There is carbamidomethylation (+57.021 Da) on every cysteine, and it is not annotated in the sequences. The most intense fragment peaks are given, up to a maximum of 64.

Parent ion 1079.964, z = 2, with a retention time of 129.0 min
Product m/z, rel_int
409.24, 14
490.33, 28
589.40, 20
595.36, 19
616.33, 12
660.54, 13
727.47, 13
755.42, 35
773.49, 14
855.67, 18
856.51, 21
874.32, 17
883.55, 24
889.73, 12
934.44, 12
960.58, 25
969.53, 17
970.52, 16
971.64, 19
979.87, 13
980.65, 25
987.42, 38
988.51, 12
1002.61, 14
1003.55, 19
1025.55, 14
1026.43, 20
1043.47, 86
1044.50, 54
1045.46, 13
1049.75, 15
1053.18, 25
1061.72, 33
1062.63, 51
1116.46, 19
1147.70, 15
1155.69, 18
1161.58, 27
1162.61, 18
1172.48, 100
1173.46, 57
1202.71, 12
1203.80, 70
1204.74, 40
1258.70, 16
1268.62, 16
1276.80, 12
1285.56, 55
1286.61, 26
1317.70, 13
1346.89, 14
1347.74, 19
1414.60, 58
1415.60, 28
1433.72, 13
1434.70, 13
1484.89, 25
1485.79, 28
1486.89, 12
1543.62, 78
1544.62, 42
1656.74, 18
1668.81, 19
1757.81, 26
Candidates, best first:
1. WSQTLEEIECQCWFDK [99%]
Calculated monoisotopic mass: 2157.9136 Da | Cleavages seen: 11 of 15 | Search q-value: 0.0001 | Neutral mass: 2157.913 Da
Matched peaks: y3 (409.24), y4 (595.36), b5 (616.33), b6-H2O (727.47), y5 (755.42), b7-H2O (856.51), b7 (874.32), y6 (883.55), b8-H2O (969.53), b8 or y15^2 (987.42), y7-NH3 (1026.43), y7 (1043.47), y7 isotope (1044.50), b9 (1116.46), y8 (1172.48), y8 isotope (1173.46), y9 (1285.56), y9 isotope (1286.61), y10 (1414.60), y10 isotope (1415.60), y11 (1543.62), y11 isotope (1544.62), y12 (1656.74), y13 (1757.81)

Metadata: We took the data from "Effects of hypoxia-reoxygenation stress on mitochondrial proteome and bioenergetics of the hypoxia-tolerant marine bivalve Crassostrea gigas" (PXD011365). Material from Magallana gigas was analysed. The digest was prepared with trypsin. Which fragmentation method? CID. MS2 resolution: low (0.5 m/z tolerance).